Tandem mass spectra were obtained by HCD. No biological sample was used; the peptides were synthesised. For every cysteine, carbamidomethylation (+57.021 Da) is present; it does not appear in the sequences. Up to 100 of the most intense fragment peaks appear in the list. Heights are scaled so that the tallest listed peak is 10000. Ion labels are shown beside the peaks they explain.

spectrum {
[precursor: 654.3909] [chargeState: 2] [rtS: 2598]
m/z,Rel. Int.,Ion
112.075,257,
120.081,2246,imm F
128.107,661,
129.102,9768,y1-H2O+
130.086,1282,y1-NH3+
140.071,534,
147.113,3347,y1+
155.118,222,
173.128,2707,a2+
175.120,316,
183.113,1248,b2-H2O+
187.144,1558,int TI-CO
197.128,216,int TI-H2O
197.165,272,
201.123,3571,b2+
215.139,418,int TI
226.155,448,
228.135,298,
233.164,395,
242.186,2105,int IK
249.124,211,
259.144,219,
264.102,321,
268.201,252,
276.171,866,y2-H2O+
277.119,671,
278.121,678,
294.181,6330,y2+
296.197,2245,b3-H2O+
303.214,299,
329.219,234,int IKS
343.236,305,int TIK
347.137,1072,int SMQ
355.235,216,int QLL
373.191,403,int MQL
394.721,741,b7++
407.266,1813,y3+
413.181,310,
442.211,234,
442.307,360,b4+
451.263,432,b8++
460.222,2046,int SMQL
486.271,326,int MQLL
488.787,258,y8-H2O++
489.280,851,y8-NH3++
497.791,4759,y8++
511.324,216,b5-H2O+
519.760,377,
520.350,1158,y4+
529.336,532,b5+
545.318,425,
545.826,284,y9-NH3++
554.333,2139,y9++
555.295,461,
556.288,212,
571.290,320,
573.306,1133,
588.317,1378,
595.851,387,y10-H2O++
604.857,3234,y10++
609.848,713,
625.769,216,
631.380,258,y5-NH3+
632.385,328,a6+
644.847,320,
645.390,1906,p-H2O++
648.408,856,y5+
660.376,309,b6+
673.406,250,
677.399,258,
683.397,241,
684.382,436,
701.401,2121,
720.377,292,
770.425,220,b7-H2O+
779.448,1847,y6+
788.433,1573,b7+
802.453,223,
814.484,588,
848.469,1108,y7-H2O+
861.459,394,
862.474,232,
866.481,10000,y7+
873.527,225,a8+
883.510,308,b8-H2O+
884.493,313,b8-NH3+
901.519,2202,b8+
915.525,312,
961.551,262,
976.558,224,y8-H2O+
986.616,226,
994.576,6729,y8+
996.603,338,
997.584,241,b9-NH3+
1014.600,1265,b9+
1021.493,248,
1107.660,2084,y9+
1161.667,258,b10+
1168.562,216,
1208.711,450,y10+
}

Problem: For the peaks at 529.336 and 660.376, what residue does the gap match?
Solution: Here the gap is 131.040, a match for methionine (M) with its residue mass of 131.040.

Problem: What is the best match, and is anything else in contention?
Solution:
1. VTIKSMQLLFK - 99%

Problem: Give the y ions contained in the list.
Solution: y1, y2, y3, y4, y5, y6, y7, y8, y9 and y10.

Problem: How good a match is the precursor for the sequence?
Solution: m/z (calc) = 654.3914; error = -0.8 ppm.